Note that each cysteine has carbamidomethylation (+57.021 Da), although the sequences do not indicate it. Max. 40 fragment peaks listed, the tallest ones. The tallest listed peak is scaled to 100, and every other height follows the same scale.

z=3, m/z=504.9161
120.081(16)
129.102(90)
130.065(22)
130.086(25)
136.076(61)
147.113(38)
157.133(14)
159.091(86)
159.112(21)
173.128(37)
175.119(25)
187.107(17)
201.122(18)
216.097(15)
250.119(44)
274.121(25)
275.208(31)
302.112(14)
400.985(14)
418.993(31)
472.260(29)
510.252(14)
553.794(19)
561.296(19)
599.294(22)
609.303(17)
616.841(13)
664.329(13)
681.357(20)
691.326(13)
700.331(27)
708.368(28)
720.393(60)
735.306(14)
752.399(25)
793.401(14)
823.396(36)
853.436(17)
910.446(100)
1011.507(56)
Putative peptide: ISDWTGTAYQDKK (99%)
Formula: C67H101N17O23; Calculated mass: 1511.7256 Da; Precursor mass error: +0.6 ppm; Explained intensity: 61%; Bond coverage: 10 of 12; Measured neutral mass: 1511.726 Da; Order not fixed by the main ion series: Y9-D11
Peak labels:
| m/z | ion |
|---|---|
| 910.446 | y8 |
| 129.102 | y1-H2O |
| 159.091 | imm. W |
| 136.076 | imm. Y |
| 1011.507 | y9 |
| 147.113 | y1 |
| 173.128 | a2 |
| 275.208 | y2 |
| 700.331 | y12++ |
| 274.121 | int(DW-CO) |
| 752.399 | y6 |
| 130.086 | y1-NH3 |
| 599.294 | y10++ |
| 681.357 | y5 |
| 201.122 | b2 |
| 187.107 | y3-NH3++ |
| 853.436 | y7 |
| 302.112 | int(DW) |
| 664.329 | y5-NH3 |
| 691.326 | y12-H2O++ |

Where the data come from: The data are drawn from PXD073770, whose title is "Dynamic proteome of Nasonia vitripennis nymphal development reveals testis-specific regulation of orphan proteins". Sample organism: Nasonia vitripennis. Digest: trypsin. Mass spectrometer used: Q Exactive HF.